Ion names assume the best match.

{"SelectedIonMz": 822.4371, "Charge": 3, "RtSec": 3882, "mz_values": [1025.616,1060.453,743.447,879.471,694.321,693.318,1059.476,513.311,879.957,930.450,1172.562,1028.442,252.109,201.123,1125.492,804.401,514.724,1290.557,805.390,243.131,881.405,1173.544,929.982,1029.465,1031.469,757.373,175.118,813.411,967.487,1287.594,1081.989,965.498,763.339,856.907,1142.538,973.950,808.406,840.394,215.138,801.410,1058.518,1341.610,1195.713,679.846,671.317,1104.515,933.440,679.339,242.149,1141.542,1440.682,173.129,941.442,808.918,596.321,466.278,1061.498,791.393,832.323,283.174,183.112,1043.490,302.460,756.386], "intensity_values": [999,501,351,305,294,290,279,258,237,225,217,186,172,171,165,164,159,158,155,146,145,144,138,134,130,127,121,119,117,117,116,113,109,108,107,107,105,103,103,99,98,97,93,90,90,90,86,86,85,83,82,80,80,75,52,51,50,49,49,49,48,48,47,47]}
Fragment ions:
743.447: y7
1025.616: y10
513.311: y10^2
1195.713: y12
252.109: b2
881.405: b8
1028.442: b9
514.724: b9^2
1141.542: b10
1341.610: b12
671.317: b12^2
1440.682: b13
283.174: int(PGK)
1142.538: b10 isotope
Ranking:
- NHNDTVSLM(ox)LEAVPGKPPVFGVK (confidence 90%)
Chemical formula: C110H177N29O33S
Calculated monoisotopic mass: 2464.2784 Da
Backbone bonds with an ion: 8 of 22
Order not shown by the fragments: N1-H2, N3-L8, P14-K16, P17-K23

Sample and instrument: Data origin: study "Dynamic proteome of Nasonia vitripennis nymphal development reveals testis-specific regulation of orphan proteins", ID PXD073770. The specimen is from Nasonia vitripennis. The peptides come from proteins digested with trypsin. Measurements were performed with Q Exactive HF as the instrument.